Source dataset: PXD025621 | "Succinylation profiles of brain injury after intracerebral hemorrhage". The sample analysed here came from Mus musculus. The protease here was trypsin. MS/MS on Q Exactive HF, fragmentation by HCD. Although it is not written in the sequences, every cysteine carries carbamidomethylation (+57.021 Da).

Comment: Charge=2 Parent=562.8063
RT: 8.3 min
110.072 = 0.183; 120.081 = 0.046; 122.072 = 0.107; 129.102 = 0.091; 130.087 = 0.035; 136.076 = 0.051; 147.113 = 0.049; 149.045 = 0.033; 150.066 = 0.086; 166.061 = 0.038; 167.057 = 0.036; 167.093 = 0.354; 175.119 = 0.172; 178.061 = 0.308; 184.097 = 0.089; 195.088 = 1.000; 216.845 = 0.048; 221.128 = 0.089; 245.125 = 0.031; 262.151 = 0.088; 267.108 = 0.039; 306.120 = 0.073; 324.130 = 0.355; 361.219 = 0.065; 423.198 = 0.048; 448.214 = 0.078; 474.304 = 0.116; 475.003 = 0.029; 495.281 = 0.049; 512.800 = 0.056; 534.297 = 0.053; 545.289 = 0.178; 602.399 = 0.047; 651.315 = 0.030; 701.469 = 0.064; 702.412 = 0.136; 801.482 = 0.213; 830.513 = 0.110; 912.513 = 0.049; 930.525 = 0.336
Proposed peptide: GHEVK[Succinyl]LVSR
Certainty: 0.99
PTMs: succinylation on K5
Precursor error: -0.5 ppm
Cleavages seen: 8 of 8
Protein match: Epimerase family protein SDR39U1 (Sdr39u1, Q5M8N4)
Protein positions: 24-32
Neutral mass: 1123.598 Da
Peak annotations: 175.119 y1; 262.151 y2; 361.219 y3; 474.304 y4; 702.412 y5; 801.482 y6; 930.525 y7; 534.297 y8++; 195.088 b2; 324.130 b3; 423.198 b4; 651.315 b5; 245.125 y2-NH3; 912.513 y7-H2O; 306.120 b3-H2O; 167.093 a2; 267.108 int(HE); 110.072 imm. H